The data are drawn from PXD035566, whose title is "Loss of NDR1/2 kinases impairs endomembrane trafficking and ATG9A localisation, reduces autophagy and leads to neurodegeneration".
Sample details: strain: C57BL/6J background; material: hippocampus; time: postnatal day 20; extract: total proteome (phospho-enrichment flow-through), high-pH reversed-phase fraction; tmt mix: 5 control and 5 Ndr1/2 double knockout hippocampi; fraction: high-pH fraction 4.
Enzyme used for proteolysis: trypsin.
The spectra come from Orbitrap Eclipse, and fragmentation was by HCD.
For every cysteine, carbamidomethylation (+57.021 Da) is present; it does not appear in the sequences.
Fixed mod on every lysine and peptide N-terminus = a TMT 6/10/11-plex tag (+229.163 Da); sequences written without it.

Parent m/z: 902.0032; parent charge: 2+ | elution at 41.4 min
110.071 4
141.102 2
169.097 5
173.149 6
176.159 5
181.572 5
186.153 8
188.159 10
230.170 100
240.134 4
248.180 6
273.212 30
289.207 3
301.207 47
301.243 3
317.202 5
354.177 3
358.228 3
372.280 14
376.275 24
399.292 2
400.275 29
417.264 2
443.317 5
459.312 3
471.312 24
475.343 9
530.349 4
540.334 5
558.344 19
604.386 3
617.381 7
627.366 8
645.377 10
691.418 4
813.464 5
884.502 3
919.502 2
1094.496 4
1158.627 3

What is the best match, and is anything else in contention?
1. AVASSPAANNSEVK, probability 99%

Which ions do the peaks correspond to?
int PA-CO at 141.102, int PA at 169.097, intact tag at 230.170, int PAA at 240.134, a1 at 273.212, b1 at 301.207, int PAAN at 354.177, a2 at 372.280, y1 at 376.275, b2 at 400.275, a3 at 443.317, b3 at 471.312, y2 at 475.343, a4 at 530.349, b4-H2O at 540.334, b4 at 558.344, y3 at 604.386, a5 at 617.381, b5-H2O at 627.366, b5 at 645.377, y4 at 691.418, b7 at 813.464, b8 at 884.502, y6 at 919.502, y9 at 1158.627

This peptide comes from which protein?
Calmodulin-regulated spectrin-associated protein 3 (Camsap3, Q80VC9), residues 551 to 564.